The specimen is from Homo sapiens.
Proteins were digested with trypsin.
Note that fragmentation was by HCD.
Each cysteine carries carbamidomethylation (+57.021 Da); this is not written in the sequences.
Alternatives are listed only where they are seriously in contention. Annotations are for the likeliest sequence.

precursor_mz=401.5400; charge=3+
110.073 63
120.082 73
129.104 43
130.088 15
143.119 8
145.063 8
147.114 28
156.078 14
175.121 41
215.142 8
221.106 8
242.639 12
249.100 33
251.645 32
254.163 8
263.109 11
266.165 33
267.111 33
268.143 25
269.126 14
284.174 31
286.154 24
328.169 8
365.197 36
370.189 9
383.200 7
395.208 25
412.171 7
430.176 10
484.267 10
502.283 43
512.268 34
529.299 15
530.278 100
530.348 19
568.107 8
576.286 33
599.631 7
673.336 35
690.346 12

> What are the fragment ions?
147.114: y1 +K
284.174: y2 +H
576.286: y4 +YE
673.336: y5 +P
286.154: b2 +Q(deam)R
530.278: b4 +PF
129.104: y1-H2O
130.088: y1-NH3
266.165: y2-H2O
395.208: y3-H2O
328.169: y5-H2O²⁺
268.143: b2-H2O
269.126: b2-NH3
365.197: b3-H2O
512.268: b4-H2O
502.283: a4
249.100: internal-EH-H2O
254.163: internal-RP
267.111: internal-EH
430.176: internal-YEH
110.073: immonium H
120.082: immonium F

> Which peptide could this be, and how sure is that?
Q(deam)RPFPYEHK, confident, 99%

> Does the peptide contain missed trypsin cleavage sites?
No missed sites.

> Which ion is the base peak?
You are looking at b4 at m/z 530.278, which corresponds to the first 4 residues (QRPF), charge 1+.